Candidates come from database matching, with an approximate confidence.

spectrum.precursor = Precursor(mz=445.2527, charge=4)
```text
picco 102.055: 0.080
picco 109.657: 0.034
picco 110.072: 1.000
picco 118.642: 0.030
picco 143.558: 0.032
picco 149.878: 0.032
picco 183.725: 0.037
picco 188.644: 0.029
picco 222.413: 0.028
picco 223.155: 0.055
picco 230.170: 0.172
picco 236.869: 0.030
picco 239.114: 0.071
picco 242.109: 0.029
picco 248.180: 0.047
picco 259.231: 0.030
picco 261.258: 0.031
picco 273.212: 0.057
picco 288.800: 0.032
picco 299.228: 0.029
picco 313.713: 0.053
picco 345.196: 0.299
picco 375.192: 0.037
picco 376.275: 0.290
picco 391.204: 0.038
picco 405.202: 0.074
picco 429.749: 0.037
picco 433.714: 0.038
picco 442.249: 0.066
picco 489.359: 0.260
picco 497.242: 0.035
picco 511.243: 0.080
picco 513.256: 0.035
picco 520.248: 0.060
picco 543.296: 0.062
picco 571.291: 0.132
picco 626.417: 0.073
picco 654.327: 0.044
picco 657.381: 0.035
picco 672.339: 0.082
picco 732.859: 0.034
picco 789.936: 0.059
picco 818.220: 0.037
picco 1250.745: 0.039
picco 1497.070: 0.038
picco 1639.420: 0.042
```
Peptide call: [+229.1629]-DPETHTELHIK[+229.1629]
Estimated probability: 99%
Runners-up: none close
Elemental formula: C73[13C]8H130N18[15N]2O24
Mass error: +2.3 ppm
Share of listed intensity explained: 73%
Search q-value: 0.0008
Taxon: Oryctolagus cuniculus
Precursor neutral mass: 1776.982 Da
Order taken from the database: T6-E7
Peak identities: 376.275: y_1 +K[+229.1629], 489.359: y_2 +I, 626.417: y_3 +H, 313.713: y_3++, 345.196: b_1 +[+229.1629]-D, 442.249: b_2 +P, 571.291: b_3 +E, 672.339: b_4 +T, 405.202: b_5++ +H, 520.248: b_7++ +TE, 654.327: b_4-H2O, 511.243: b_7-H2O++, 543.296: a_3, 239.114: TH internal, 102.055: imm(E), 110.072: imm(H), 230.170: whole tag

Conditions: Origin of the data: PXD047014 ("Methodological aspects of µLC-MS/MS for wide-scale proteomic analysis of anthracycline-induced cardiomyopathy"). The sample derives from Oryctolagus cuniculus. The sample: strain: New Zealand White; material: left ventricular myocardium; tmt channels: daunorubicin-treated and saline control, 3 animals each. Enzymatic digestion was performed using trypsin. These are HCD spectra acquired on Q Exactive.